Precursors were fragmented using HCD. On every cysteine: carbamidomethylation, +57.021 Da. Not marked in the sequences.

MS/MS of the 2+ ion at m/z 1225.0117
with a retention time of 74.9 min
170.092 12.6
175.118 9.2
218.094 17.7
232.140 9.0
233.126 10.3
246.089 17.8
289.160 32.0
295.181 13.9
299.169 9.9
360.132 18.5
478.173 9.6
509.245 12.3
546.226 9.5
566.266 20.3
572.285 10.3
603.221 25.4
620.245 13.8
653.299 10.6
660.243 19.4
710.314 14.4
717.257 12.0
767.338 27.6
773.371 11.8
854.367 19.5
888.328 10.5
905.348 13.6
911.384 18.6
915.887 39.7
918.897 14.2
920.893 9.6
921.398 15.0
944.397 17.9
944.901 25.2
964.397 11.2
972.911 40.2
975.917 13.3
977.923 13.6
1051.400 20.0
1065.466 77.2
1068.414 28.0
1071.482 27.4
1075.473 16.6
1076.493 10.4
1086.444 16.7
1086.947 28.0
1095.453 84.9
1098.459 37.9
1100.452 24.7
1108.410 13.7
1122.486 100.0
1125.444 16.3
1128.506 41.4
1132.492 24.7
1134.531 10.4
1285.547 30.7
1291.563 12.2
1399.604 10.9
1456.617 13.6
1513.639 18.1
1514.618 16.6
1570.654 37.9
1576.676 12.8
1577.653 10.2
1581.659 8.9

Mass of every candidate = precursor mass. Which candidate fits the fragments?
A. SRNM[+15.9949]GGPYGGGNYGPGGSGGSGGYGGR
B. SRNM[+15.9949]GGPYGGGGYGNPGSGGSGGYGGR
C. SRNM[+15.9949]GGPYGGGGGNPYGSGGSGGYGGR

SRNM[+15.9949]GGPYGGGNYGPGGSGGSGGYGGR, choice A. The b and y ions that match come to 20 for A, 18 for B and 18 for C.

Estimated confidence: confident, 99%
Peak labels:
* 175.118 = y1
* 232.140 = y2
* 289.160 = y3
* 509.245 = y5
* 566.266 = y6
* 653.299 = y7
* 710.314 = y8
* 767.338 = y9
* 854.367 = y10
* 911.384 = y11
* 1065.466 = y13
* 1122.486 = y14
* 1285.547 = y15
* 1399.604 = y16
* 1456.617 = y17
* 1513.639 = y18
* 1570.654 = y19
* 915.887 = y21(2+)
* 944.397 = y22(2+)
* 972.911 = y23(2+)
* 964.397 = y23-NH3(2+)
* 1577.653 = b17-H2O
* 1100.452 = b25-H2O(2+)
* 546.226 = int PYGGGN
* 944.901 = y22(2+) isotope